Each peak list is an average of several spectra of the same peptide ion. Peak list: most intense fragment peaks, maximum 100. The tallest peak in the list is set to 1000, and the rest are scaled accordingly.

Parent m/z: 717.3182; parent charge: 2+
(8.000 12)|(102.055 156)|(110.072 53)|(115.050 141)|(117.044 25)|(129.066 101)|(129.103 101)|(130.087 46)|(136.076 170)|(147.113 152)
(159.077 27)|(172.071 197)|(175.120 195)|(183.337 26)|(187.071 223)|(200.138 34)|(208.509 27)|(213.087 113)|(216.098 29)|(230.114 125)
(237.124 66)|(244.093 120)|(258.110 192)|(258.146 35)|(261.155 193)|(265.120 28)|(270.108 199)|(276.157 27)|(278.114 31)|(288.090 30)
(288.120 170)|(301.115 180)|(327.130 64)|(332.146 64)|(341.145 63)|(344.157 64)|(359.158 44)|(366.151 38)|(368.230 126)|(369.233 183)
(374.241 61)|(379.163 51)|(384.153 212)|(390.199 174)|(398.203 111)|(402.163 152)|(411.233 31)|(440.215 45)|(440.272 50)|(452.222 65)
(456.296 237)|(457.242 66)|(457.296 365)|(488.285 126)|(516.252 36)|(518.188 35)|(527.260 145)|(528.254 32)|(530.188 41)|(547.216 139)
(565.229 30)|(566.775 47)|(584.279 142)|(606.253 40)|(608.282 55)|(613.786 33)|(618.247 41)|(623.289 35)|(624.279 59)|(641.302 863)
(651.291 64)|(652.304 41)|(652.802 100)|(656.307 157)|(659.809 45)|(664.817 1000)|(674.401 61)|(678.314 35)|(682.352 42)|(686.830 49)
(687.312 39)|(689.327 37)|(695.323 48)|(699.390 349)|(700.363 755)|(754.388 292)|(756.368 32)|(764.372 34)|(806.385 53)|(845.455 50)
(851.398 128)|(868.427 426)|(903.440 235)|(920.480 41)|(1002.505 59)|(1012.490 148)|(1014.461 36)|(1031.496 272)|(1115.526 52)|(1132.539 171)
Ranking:
1) AGE(+43.99)TYNIGGHNEK (prob. 99%)
Elemental formula: C59H88N18O24
Theoretical neutral mass: 1432.6219 Da
Matched intensity: 31%
Protein: dTDP-glucose 4,6-dehydratase 1 (rfbB, P37759)
Location: 252-264
Stretches of unproven order: A1-G2
Marked peaks: immonium E (102.055) | immonium H (110.072) | b2 (129.066) | y1-H2O (129.103) | y1-NH3 (130.087) | immonium Y (136.076) | y1 (147.113) | y2-H2O (258.146) | y2 (276.157) | internal-GGHN (366.151) | internal-TYN (379.163) | y3 (390.199) | y9++ (516.252) | y4 (527.260) | y4 iso1 (528.254) | y10++ (566.775) | y5 (584.279) | y6-H2O (623.289) | y6-NH3 (624.279) | y6 (641.302) | y7 (754.388) | y8-NH3 (851.398) | y8 (868.427) | y9-NH3 (1014.461) | y9 (1031.496) | y10-NH3 (1115.526) | y10 (1132.539)

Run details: Origin (species): Escherichia coli. The peptide ions were fragmented by HCD.